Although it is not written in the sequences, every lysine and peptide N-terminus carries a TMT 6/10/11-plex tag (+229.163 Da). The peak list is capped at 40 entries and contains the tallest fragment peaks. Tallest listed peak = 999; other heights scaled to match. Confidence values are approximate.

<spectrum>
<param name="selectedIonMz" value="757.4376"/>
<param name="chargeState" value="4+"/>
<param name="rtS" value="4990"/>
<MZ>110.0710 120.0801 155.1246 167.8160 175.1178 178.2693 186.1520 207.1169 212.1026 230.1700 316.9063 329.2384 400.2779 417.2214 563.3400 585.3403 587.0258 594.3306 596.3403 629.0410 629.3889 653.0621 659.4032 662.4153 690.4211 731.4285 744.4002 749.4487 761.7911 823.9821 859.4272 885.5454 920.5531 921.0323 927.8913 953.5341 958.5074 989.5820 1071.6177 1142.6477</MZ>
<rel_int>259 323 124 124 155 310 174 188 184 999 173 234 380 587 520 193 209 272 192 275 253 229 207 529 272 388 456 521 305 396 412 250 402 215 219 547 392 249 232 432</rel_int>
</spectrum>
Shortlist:
1. VAYVSFGPHAGKLVAIVDVIDQNR [99%]
Elemental formula: C133[13C]8H226N34[15N]2O37
Bond coverage: 13 of 23
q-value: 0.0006
Species: Homo sapiens
Measured neutral mass: 3025.721 Da
Fragment ions: 110.0710 is imm. H | 120.0801 is imm. F | 175.1178 is y1+ | 230.1700 is cleaved tag | 329.2384 is b1+ | 400.2779 is b2+ | 417.2214 is y3+ | 563.3400 is b3+ | 594.3306 is b9++ | 629.0410 is b14+++ | 662.4153 is b4+ | 690.4211 is b16+++ | 731.4285 is b5-H2O+ | 744.4002 is y6+ | 749.4487 is b5+ | 761.7911 is b18+++ | 859.4272 is y7+ | 920.5531 is y15++ | 953.5341 is b7+ | 958.5074 is y8+

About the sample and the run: Organisms in this study: Homo sapiens and Rattus norvegicus. Protein digestion was performed with Arg-C. For these measurements the instrument was Orbitrap Fusion Lumos and fragmentation was done by HCD.